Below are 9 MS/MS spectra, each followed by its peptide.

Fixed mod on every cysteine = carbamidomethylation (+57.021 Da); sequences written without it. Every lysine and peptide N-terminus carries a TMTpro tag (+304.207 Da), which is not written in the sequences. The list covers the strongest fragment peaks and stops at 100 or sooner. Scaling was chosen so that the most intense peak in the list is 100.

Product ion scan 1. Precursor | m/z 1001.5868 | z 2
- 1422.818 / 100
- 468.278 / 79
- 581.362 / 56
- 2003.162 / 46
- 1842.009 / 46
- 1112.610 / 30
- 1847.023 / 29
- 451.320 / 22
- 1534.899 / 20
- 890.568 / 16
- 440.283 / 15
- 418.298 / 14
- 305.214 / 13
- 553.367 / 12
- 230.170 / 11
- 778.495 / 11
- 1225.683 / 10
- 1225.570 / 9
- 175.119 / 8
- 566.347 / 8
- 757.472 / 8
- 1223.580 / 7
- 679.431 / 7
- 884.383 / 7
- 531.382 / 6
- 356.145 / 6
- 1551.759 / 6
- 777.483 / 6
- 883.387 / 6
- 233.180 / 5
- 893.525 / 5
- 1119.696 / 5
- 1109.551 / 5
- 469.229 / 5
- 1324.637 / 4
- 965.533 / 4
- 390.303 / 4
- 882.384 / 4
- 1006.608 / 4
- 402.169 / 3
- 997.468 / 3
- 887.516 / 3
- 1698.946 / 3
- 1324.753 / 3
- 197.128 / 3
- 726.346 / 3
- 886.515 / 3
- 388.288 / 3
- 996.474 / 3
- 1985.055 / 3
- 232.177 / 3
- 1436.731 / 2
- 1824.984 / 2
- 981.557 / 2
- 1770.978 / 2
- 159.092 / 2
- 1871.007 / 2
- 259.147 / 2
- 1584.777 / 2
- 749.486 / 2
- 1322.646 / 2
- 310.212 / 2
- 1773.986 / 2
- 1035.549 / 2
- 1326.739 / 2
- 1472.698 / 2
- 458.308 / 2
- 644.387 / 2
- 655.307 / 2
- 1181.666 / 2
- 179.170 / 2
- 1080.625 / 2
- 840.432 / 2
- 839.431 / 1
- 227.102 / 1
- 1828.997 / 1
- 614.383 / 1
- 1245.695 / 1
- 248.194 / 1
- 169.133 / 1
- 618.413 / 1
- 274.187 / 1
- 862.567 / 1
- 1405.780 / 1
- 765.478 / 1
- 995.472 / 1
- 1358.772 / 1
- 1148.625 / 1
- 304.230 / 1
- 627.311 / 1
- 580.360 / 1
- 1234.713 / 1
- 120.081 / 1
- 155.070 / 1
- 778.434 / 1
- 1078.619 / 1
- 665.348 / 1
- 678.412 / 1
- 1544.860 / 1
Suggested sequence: YIPVIPEELWALVR
Assignment confidence: 99%
Also possible: none
Calculated monoisotopic mass: 2001.1624 Da
Precursor mass error: -1.7 ppm
Intensity explained: 41%
Peak assignments: y1 175.12; y2 274.19; y4 458.31; y5 644.39; y6 757.47; y7 886.52; y9 1112.61; y10 1225.68; y11 1324.75; y13 1534.90; b1 468.28; b2 581.36; b3 678.41; b4 777.48; b5 890.57; b8 1245.70; b10 1544.86; a1 440.28; a2 553.37; a4 749.49; a5 862.57; int(IPV) 310.21; int(PEE) 356.15; int(IPEE) 469.23; int(PEELW) 655.31; int(PVIPEE) 665.35; int(PEELWA) 726.35; imm W 159.09; intact tag 305.21

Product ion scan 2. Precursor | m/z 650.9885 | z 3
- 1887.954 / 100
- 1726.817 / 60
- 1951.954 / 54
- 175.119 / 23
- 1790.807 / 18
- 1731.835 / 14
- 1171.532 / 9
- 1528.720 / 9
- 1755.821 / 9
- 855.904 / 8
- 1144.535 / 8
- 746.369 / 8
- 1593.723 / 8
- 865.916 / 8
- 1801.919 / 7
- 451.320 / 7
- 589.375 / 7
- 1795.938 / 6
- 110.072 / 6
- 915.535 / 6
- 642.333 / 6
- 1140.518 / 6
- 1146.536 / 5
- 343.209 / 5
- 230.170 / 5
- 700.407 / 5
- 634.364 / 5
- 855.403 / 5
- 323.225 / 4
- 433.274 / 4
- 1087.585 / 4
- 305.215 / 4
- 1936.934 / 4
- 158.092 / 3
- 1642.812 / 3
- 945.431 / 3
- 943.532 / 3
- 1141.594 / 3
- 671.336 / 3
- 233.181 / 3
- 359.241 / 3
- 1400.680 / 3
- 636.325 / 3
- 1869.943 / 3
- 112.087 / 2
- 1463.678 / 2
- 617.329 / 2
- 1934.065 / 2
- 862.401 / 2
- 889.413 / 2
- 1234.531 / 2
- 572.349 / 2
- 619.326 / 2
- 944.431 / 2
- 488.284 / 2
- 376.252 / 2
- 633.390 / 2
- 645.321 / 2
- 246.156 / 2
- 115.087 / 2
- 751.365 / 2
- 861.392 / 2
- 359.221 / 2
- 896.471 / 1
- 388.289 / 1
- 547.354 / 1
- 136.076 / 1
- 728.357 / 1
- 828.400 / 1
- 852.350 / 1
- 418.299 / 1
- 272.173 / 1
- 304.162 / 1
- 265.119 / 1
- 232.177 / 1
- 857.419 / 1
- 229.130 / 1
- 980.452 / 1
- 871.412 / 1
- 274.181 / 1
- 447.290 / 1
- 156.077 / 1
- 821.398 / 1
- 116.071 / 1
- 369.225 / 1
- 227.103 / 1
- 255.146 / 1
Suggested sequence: QRQPEM(ox)DEEELAR
Assignment confidence: 90%
Also possible: none
Calculated monoisotopic mass: 1949.9437 Da
Precursor mass error: -0.0 ppm
Intensity explained: 19%
Peak assignments: y1 175.12; y2 246.16; y3 359.24; y4 488.28; y5 617.33; y6 746.37; y7 861.39; y10 1234.53; b1 433.27; b2 589.38; b3^2 359.22; b5 943.53; b9 1463.68; y1-NH3 158.09; y2-NH3 229.13; y6-H2O 728.36; y8-CH4SO 944.43; b2-NH3 572.35; b3-NH3 700.41; b7-CH4SO 1141.59; b10-CH4SO 1528.72; a5 915.54; imm R-NH3 112.09; intact tag 305.22

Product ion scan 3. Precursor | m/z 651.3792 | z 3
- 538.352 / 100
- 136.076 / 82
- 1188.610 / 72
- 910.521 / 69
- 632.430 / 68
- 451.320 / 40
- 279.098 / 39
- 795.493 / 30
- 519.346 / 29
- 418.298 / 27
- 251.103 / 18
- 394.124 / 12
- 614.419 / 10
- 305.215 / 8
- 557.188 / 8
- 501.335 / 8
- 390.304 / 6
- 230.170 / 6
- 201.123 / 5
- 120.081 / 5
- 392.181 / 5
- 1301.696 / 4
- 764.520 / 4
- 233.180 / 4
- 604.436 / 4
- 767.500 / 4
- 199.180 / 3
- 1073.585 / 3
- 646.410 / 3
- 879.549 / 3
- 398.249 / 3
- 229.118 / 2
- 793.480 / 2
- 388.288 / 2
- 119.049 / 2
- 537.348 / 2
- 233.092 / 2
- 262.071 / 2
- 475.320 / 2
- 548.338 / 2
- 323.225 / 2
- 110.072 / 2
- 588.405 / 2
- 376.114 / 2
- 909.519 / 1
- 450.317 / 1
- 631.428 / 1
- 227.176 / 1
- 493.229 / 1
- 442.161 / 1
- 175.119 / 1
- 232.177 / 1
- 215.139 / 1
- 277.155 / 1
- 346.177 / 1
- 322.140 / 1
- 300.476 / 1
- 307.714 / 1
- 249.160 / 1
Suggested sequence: ITLYDYDLLSK
Assignment confidence: 99%
Also possible: none
Calculated monoisotopic mass: 1951.1163 Da
Precursor mass error: -0.3 ppm
Intensity explained: 92%
Peak assignments: y1 451.32; y2 538.35; y4 764.52; y5 879.55; b1 418.30; b2 519.35; b3 632.43; b4 795.49; b5 910.52; b6 1073.59; b7 1188.61; b8 1301.70; b2-H2O 501.34; b3-H2O 614.42; a1 390.30; a3 604.44; a4 767.50; int(LL-CO) 199.18; int(LS) 201.12; int(TL) 215.14; int(LL) 227.18; int(DL) 229.12; int(LY-CO) 249.16; int(YD-CO) 251.10; int(LY) 277.16; int(YD) 279.10; int(LYD) 392.18; int(DYD) 394.12; int(YDY) 442.16; int(TLYD) 493.23; int(YDYD) 557.19; imm Y 136.08; intact tag 305.22

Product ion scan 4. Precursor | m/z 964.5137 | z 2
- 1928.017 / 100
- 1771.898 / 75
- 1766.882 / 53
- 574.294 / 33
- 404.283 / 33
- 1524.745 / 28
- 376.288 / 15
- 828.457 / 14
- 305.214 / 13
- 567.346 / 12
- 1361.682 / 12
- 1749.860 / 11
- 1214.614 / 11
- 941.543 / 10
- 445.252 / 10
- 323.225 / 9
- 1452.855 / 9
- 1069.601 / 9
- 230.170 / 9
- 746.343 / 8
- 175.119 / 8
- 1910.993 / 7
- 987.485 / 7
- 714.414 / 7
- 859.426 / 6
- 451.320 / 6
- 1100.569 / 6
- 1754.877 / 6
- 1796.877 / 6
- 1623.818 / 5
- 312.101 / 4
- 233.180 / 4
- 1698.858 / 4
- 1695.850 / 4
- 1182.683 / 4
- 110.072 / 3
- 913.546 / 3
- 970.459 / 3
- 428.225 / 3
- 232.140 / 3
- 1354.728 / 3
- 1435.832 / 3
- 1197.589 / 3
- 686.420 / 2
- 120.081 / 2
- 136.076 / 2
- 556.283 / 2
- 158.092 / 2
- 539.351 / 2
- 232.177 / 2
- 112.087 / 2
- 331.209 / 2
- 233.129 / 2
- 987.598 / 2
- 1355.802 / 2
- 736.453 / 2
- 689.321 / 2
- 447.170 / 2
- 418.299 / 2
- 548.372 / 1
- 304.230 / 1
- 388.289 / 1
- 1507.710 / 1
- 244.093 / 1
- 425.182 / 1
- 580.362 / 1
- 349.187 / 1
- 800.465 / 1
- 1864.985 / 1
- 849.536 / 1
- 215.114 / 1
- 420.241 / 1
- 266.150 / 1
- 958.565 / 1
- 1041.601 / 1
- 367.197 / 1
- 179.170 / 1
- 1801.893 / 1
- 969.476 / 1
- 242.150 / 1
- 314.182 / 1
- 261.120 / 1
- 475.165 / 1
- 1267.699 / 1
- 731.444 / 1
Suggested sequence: VYFNIQIGDENVGR
Assignment confidence: 99%
Also possible: none
Calculated monoisotopic mass: 1927.0124 Da
Precursor mass error: +0.2 ppm
Intensity explained: 61%
Peak assignments: y1 175.12; y2 232.14; y3 331.21; y4 445.25; y5 574.29; y6 689.32; y7 746.34; y8 859.43; y9 987.49; y10 1100.57; y11 1214.61; y12 1361.68; y13 1524.75; b1 404.28; b2 567.35; b3 714.41; b4 828.46; b5 941.54; b6 1069.60; b7 1182.68; b9 1354.73; y1-NH3 158.09; y2-NH3 215.11; y3-NH3 314.18; y4-NH3 428.23; y5-H2O 556.28; y9-H2O 969.48; y9-NH3 970.46; y11-NH3 1197.59; y13-NH3 1507.71; a1 376.29; a2 539.35; a3 686.42; a4 800.47; a5 913.55; a6 1041.60; precursor 1928.02; int(IQ) 242.15; int(EN) 244.09; int(YFN) 425.18; imm R-NH3 112.09; imm F 120.08; imm Y 136.08; intact tag 305.21

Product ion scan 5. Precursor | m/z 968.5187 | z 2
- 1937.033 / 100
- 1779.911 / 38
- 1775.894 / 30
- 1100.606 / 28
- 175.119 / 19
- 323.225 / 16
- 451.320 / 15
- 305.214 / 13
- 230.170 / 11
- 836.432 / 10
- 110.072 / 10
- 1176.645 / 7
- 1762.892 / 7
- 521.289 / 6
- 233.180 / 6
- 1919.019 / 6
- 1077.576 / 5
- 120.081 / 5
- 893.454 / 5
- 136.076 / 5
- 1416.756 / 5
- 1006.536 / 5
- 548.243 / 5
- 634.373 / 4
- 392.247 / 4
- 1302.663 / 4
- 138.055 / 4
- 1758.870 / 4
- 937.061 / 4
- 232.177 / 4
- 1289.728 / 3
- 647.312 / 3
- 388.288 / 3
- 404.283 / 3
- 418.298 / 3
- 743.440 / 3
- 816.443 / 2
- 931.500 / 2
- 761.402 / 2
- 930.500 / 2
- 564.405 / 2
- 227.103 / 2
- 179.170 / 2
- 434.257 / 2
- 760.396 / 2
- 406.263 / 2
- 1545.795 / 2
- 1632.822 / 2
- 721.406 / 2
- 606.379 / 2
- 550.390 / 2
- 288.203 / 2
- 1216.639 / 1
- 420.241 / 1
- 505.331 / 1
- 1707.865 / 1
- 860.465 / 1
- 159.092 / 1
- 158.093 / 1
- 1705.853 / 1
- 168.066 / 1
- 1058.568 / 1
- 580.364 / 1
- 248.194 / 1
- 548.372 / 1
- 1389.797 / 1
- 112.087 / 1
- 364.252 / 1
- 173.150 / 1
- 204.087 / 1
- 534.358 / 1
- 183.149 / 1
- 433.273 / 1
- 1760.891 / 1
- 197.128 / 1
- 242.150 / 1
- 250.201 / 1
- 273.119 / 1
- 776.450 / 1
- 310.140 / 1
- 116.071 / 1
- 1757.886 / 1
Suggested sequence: SELSDGIAVLVGSNDR
Assignment confidence: 99%
Also possible: none
Calculated monoisotopic mass: 1935.0234 Da
Precursor mass error: -0.3 ppm
Intensity explained: 29%
Peak assignments: y1 175.12; y5 548.24; y6 647.31; y7 760.40; y9 930.50; y11 1100.61; y13 1302.66; b1 392.25; b2 521.29; b3 634.37; b4 721.41; b5 836.43; b6 893.45; b7 1006.54; b8 1077.58; b9 1176.65; b10 1289.73; y1-NH3 158.09; y2-NH3 273.12; a1 364.25; a3 606.38; int(GIA) 242.15; imm R-NH3 112.09; intact tag 305.21; y9 iso1 931.50

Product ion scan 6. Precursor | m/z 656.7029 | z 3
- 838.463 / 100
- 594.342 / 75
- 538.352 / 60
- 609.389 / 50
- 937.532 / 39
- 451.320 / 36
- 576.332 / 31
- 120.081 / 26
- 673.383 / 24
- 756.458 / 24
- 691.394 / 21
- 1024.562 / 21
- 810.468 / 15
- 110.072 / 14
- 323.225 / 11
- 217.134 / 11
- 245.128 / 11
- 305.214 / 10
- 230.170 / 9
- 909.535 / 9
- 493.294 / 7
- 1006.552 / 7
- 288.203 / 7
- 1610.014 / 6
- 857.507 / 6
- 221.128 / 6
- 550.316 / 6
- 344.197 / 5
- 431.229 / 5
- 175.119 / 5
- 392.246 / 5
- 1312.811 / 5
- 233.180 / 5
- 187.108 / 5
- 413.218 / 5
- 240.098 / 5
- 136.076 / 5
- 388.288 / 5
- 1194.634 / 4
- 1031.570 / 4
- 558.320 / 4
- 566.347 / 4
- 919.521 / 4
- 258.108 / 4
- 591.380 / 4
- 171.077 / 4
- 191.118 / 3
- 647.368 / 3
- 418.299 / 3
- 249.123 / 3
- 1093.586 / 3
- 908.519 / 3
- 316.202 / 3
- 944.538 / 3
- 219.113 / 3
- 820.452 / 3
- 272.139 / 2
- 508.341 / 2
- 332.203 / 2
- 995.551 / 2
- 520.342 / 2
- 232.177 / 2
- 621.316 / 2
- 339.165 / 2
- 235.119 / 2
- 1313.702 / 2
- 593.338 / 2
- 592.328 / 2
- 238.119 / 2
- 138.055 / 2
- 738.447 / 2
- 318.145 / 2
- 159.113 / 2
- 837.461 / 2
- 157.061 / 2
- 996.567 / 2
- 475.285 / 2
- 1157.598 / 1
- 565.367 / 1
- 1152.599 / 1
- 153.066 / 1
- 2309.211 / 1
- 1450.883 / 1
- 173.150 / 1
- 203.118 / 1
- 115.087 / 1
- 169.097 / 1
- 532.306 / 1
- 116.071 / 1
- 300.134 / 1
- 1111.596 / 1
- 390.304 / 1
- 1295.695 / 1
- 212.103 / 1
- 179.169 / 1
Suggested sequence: STTPFVSSTFASK
Assignment confidence: 99%
Also possible: none
Calculated monoisotopic mass: 1967.0861 Da
Precursor mass error: +0.4 ppm
Intensity explained: 80%
Peak assignments: y1 451.32; y2 538.35; y3 609.39; y4 756.46; y5 857.51; y6 944.54; y7 1031.57; b1 392.25; b2 493.29; b3 594.34; b4 691.39; b5 838.46; b6 937.53; b7 1024.56; b8 1111.60; y2-H2O 520.34; y3-H2O 591.38; y4-H2O 738.45; b2-H2O 475.29; b3-H2O 576.33; b4-H2O 673.38; b5-H2O 820.45; b6-H2O 919.52; b7-H2O 1006.55; b8-H2O 1093.59; b9-H2O 1194.63; a3 566.35; a5 810.47; a6 909.54; a7 996.57; int(VS-CO) 159.11; int(VS-H2O) 169.10; int(VS) 187.11; int(FA-CO) 191.12; int(PF-CO) 217.13; int(FA) 219.11; int(TF-CO) 221.13; int(PF) 245.13; int(TF) 249.12; int(PFV) 344.20; int(PFVS) 431.23; imm F 120.08; intact tag 305.21

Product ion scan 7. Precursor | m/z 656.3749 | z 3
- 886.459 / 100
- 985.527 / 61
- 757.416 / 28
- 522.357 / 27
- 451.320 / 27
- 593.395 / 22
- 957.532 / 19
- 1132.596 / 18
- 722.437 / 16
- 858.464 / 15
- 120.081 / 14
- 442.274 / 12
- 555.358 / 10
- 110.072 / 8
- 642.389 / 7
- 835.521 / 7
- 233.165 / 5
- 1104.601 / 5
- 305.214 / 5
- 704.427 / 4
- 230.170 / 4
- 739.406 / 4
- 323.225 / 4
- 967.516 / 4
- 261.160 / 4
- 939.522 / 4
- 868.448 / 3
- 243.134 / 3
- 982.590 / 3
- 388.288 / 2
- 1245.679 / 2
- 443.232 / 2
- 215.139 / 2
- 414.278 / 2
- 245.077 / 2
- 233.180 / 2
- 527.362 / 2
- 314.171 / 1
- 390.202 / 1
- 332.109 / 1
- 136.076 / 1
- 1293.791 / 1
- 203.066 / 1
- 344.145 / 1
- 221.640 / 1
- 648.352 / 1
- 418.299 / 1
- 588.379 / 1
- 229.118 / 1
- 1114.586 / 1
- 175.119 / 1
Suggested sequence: HISDEVFLEAAK
Assignment confidence: 99%
Also possible: none
Calculated monoisotopic mass: 1966.1021 Da
Precursor mass error: +0.4 ppm
Intensity explained: 95%
Peak assignments: y1 451.32; y2 522.36; y3 593.40; y4 722.44; y5 835.52; y6 982.59; b1 442.27; b1^2 221.64; b2 555.36; b3 642.39; b4 757.42; b5 886.46; b6 985.53; b7 1132.60; b8 1245.68; y4-H2O 704.43; b4-H2O 739.41; b5-H2O 868.45; b6-H2O 967.52; b7-H2O 1114.59; a1 414.28; a2 527.36; a5 858.46; a6 957.53; a7 1104.60; int(SD) 203.07; int(LE-CO) 215.14; int(EV) 229.12; int(FL-CO) 233.17; int(LE) 243.13; int(DE) 245.08; int(FL) 261.16; int(LEA) 314.17; int(SDE) 332.11; int(DEV) 344.15; int(FLE) 390.20; imm H 110.07; imm F 120.08; intact tag 305.21

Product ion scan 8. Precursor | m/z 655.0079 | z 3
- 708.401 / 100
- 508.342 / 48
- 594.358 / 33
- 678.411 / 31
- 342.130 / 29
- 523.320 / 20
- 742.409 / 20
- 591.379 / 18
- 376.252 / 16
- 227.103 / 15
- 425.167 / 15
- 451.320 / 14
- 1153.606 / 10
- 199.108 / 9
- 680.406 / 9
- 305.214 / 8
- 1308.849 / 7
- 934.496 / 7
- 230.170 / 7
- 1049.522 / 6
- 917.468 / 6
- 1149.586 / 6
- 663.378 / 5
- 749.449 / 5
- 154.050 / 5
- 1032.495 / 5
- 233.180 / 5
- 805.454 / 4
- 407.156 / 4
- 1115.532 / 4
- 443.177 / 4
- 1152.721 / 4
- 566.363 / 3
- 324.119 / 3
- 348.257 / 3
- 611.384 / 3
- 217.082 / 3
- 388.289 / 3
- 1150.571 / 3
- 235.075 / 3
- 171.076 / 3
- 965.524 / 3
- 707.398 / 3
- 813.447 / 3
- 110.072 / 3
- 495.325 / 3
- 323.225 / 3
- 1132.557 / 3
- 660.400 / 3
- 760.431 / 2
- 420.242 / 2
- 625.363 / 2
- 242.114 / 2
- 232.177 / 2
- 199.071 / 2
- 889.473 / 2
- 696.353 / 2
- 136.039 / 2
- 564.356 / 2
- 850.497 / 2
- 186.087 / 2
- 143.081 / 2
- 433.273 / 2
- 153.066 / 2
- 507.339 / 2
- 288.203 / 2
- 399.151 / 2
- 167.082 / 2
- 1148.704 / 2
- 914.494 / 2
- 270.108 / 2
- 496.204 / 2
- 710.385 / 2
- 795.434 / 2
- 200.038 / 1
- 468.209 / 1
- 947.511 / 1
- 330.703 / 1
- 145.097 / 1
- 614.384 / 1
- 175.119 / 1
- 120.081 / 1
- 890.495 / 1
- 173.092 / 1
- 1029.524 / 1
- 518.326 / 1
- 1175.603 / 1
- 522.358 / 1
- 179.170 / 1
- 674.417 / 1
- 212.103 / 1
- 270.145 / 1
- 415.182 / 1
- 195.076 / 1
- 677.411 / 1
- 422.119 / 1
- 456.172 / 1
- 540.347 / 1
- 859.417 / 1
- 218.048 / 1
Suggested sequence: AFANPEDTASM(ox)GK
Assignment confidence: 99%
Also possible: none
Calculated monoisotopic mass: 1962.0014 Da
Precursor mass error: +0.3 ppm
Intensity explained: 74%
Peak assignments: y1 451.32; y2 508.34; y4 742.41; y5 813.45; y6 914.49; y7 1029.52; b1 376.25; b2 523.32; b3 594.36; b4 708.40; b5 805.45; b6 934.50; b7 1049.52; b8 1150.57; y3-CH4SO 591.38; y4-CH4SO 678.41; y5-CH4SO 749.45; y5-H2O 795.43; y6-CH4SO 850.50; y7-CH4SO 965.52; b6-NH3 917.47; b7-NH3 1032.50; b8-H2O 1132.56; a1 348.26; a2 495.33; a3 566.36; a4 680.41; int(TA-CO) 145.10; int(TA) 173.09; int(AN) 186.09; int(DT-H2O) 199.07; int(PE-CO) 199.11; int(NP) 212.10; int(DT) 217.08; int(PE) 227.10; int(SM(ox)) 235.08; int(PED-H2O) 324.12; int(PED) 342.13; int(PEDT) 443.18; int(NPED) 456.17; imm F 120.08; intact tag 305.21

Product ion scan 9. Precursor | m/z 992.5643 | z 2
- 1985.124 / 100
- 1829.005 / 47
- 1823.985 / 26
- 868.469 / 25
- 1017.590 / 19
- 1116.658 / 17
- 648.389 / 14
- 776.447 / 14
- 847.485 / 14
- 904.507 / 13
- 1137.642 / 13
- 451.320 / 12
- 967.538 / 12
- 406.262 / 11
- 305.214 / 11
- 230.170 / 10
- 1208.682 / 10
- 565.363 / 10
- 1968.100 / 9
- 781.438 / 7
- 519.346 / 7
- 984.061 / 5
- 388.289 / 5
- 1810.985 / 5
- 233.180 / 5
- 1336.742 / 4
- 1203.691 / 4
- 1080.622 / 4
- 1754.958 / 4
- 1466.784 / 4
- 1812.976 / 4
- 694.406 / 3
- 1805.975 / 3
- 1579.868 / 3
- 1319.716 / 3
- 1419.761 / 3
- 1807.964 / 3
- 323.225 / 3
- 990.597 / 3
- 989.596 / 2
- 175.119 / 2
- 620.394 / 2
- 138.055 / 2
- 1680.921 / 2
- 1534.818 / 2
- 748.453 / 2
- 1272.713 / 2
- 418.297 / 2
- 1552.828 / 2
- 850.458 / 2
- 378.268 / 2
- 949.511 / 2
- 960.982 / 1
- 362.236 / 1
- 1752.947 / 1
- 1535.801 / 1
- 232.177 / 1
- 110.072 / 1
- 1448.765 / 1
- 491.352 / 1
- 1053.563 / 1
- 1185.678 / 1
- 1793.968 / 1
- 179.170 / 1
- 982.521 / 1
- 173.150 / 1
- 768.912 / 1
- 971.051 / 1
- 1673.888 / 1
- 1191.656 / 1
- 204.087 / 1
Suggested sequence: TLEQAGLVSSENK
Assignment confidence: 99%
Also possible: none
Calculated monoisotopic mass: 1983.1134 Da
Precursor mass error: +0.3 ppm
Intensity explained: 48%
Peak assignments: y1 451.32; y2 565.36; y3 694.41; y4 781.44; y5 868.47; y6 967.54; y7 1080.62; y8 1137.64; y9 1208.68; y10 1336.74; b1 406.26; b2 519.35; b3 648.39; b4 776.45; b5 847.49; b6 904.51; b7 1017.59; b8 1116.66; b9 1203.69; b11 1419.76; y5-H2O 850.46; y9-NH3 1191.66; y10-NH3 1319.72; y11-NH3 1448.77; b9-H2O 1185.68; b10-H2O 1272.71; a1 378.27; a2 491.35; a3 620.39; a4 748.45; a7 989.60; intact tag 305.21; a7 iso1 990.60

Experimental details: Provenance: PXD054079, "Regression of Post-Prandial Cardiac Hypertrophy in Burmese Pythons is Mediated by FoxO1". The sample comes from Python bivittatus. The digesting enzyme was trypsin. Instrument used: Q Exactive HF-X. Fragment peaks have been charge-reduced to 1+ wherever their charge could be determined.